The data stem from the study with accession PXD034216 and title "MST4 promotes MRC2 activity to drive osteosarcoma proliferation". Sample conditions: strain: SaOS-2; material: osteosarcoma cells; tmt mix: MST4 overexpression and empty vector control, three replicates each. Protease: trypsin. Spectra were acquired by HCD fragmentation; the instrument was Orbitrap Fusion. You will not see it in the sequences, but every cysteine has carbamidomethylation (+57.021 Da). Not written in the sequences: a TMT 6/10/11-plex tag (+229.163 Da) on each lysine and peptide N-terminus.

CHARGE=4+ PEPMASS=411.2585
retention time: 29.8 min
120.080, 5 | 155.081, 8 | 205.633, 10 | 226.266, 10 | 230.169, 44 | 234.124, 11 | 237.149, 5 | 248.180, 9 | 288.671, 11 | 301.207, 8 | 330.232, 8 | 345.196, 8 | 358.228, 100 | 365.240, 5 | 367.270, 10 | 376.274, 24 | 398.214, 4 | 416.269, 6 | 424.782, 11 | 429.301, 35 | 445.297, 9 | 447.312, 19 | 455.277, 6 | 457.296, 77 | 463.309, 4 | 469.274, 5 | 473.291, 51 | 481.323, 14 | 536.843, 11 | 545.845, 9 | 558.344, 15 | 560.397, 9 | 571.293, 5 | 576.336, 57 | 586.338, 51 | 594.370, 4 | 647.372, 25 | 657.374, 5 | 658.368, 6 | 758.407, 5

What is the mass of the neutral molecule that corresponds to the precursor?
The value is 1641.005 Da, the product of (m/z − 1.00728) and 4.

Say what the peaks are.
376.27 is y1 +K; 367.27 is y2²⁺ +K; 424.78 is y3²⁺ +D; 481.32 is y4²⁺ +I; 545.85 is y5²⁺ +E; 594.37 is y6²⁺ +P; 358.23 is b1 +Q; 455.28 is b2 +P; 416.27 is y3-NH3²⁺; 536.84 is y5-H2O²⁺; 330.23 is a1; 230.17 is tag ion

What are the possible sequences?
#1 QPPEIDKK 99%

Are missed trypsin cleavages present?
Missed cleavage count: 1; located after K7.